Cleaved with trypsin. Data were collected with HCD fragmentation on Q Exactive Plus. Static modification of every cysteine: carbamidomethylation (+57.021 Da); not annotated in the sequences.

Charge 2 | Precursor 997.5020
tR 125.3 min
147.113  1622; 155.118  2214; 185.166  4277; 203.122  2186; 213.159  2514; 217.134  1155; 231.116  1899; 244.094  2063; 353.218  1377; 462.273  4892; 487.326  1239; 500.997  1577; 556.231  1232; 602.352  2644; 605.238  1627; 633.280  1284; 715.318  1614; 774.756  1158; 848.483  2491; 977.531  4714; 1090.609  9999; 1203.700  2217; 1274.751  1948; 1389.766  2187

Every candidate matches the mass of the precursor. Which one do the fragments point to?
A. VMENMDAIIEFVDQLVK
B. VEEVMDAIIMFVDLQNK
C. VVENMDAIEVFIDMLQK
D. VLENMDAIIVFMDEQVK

A, sequence VMENMDAIIEFVDQLVK.

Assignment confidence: 0.99
Fragment matches: 147.113 y1, 487.326 y4, 602.352 y5, 848.483 y7, 977.531 y8, 1090.609 y9, 1203.700 y10, 1274.751 y11, 1389.766 y12, 231.116 b2, 605.238 b5, 203.122 a2, 185.166 int LV-CO, 213.159 int LV, 244.094 int EN